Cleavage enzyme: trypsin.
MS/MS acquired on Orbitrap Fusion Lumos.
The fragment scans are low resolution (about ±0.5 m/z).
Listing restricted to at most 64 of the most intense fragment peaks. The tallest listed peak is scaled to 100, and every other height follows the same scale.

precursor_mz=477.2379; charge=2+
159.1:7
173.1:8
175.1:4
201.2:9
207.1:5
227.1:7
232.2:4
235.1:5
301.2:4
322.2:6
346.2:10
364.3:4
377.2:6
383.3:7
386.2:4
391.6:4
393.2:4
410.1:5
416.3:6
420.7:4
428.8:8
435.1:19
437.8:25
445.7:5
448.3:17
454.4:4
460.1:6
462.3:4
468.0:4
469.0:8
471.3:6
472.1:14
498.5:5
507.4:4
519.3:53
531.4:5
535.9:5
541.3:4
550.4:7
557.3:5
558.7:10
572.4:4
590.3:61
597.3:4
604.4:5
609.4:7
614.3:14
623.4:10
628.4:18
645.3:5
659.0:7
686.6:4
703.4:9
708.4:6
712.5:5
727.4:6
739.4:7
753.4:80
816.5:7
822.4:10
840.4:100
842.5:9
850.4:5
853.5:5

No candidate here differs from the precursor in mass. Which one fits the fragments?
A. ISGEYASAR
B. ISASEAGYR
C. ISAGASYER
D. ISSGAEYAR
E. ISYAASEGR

ISYAASEGR, option E. A count of matched b and y ions gives 8 for A, 6 for B, 6 for C, 9 for D and 12 for E.

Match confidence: 0.99
Fragment assignments:
173.1 a2
175.1 y1
201.2 b2
232.2 y2
346.2 b3-18
364.3 b3
448.3 y4
519.3 y5
572.4 y6-18
590.3 y6
753.4 y7
822.4 y8-18
840.4 y8